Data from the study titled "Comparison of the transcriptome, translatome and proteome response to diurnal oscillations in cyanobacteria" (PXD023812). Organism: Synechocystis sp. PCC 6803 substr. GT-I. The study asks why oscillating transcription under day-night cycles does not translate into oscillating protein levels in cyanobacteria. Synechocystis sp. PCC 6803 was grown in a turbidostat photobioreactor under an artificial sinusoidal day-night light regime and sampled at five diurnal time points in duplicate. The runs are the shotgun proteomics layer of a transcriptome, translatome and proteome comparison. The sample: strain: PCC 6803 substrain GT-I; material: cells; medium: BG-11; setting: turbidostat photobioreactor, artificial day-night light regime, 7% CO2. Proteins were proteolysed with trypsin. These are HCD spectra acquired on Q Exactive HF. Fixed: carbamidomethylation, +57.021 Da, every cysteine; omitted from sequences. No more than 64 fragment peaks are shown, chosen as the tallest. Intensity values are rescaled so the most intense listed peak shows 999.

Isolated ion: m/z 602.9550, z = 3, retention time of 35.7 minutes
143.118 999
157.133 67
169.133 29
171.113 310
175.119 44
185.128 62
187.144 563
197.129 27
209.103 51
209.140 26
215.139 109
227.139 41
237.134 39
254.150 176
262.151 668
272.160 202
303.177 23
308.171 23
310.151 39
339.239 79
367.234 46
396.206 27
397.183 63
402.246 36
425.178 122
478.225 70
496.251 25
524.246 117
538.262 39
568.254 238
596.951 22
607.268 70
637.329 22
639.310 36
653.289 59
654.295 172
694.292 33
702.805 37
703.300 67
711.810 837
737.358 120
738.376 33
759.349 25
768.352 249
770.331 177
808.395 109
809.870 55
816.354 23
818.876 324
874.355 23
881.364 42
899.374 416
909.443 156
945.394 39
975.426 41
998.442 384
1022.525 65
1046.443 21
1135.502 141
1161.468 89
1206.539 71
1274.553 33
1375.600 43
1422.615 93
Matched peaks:
| m/z | ion |
|---|---|
| 175.119 | y1 |
| 262.151 | y2 |
| 478.225 | y4 |
| 607.268 | y5 |
| 770.331 | y6 |
| 899.374 | y7 |
| 998.442 | y8 |
| 1135.502 | y9 |
| 568.254 | y9^2 |
| 1206.539 | y10 |
| 654.295 | y11^2 |
| 1422.615 | y12 |
| 711.810 | y12^2 |
| 768.352 | y13^2 |
| 818.876 | y14^2 |
| 171.113 | b2 |
| 272.160 | b3 |
| 881.364 | y7-18 |
| 702.805 | y12-18^2 |
| 703.300 | y12-17^2 |
| 759.349 | y13-18^2 |
| 809.870 | y14-18^2 |
| 254.150 | b3-18 |
| 367.234 | b4-18 |
| 396.206 | b8-18^2 |
| 143.118 | a2 |
| 596.951 | parent-18^3 |
| 187.144 | internal IT-28 |
| 197.129 | internal IT-18 |
| 209.103 | internal AH |
| 209.140 | internal HV-28 |
| 215.139 | internal IT |
| 237.134 | internal HV |
| 308.171 | internal AHV |
| 310.151 | internal TAH |
| 425.178 | internal N[Deamidated]TAH |
Best candidate: GITIN[Deamidated]TAHVEYETDSR
Certainty: secure, 99%
Chemical formula: C76H119N21O30
Precursor mass error: -0.0 ppm
Species: Synechocystis sp.
Neutral mass: 1805.843 Da